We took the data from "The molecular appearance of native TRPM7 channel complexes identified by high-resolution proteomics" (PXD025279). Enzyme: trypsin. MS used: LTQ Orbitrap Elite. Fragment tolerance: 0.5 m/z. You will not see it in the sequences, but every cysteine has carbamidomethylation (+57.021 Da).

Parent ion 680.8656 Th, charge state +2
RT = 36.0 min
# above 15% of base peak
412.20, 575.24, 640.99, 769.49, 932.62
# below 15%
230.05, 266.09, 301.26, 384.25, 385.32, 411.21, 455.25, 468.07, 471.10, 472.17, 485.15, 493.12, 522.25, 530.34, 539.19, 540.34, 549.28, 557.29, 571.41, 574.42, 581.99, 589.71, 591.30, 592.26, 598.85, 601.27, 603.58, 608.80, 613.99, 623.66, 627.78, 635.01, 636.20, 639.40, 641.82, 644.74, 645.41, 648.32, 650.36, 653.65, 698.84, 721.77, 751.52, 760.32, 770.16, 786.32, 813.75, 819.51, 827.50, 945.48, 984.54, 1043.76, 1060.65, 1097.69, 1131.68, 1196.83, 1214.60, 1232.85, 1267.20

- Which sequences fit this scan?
  QTAQYPAANGLVK
Estimated confidence: 99%
Close rivals: n/a

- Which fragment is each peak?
  - y5, 530.34
- y6, 601.27
- y8, 769.49
- y9, 932.62
- y10, 1060.65
- y11, 1131.68
- b2, 230.05
- b5, 592.26
- b7, 760.32
- b9, 945.48
- b12, 1214.60
- y8-H2O, 751.52
- b4-H2O, 411.21
- b4-NH3, 412.20
- b5-H2O, 574.42
- b5-NH3, 575.24
- b10-H2O, 984.54
- b11-H2O, 1097.69

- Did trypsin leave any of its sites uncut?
  Missed sites: 0.

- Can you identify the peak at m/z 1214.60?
  The ion observed at m/z 1214.60 is b12. It represents the first 12 residues (QTAQYPAANGLV), charge 1+.

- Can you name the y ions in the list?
  y5, y6, y8, y9, y10 and y11.